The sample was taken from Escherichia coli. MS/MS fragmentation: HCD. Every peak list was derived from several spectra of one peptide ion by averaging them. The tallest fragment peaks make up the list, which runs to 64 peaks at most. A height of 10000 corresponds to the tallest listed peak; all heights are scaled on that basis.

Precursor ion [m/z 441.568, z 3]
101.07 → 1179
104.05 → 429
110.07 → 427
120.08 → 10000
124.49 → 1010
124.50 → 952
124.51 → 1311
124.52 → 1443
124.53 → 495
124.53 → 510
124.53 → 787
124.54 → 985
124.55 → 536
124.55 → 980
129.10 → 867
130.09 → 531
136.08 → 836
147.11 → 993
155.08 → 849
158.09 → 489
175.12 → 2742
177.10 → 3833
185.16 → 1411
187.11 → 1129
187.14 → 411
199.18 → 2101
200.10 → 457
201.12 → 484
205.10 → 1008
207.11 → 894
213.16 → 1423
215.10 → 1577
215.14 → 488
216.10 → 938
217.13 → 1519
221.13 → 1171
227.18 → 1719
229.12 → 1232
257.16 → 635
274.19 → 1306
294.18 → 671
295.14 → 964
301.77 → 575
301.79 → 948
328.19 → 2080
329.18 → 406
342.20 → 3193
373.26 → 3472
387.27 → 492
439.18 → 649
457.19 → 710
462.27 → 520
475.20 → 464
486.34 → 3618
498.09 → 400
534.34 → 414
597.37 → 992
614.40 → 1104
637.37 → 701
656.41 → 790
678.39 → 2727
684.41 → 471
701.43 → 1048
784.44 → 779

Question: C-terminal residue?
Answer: Arginine, symbol R.

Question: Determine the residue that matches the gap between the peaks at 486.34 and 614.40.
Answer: The gap is 128.06, which matches glutamine (Q), residue mass 128.06.

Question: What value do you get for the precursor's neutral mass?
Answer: The expression (m/z − 1.00728) × 3 evaluates to 1321.682 Da.

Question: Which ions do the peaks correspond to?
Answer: 175.12 y1 +R; 274.19 y2 +V; 373.26 y3 +V; 486.34 y4 +L; 614.40 y5 +Q; 701.43 y6 +S; 200.10 b2 +QA; 475.20 b5 +GMS; 158.09 y1-NH3; 257.16 y2-NH3; 597.37 y5-NH3; 684.41 y6-NH3; 457.19 b5-H2O; 101.07 a1; 185.16 internal LV-CO; 213.16 internal LV; 216.10 internal SQ; 329.18 internal SQL; 104.05 M immonium; 120.08 F immonium

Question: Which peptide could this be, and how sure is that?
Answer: QAGMSFSQLVVR
Confidence: 99%
Runners-up: none found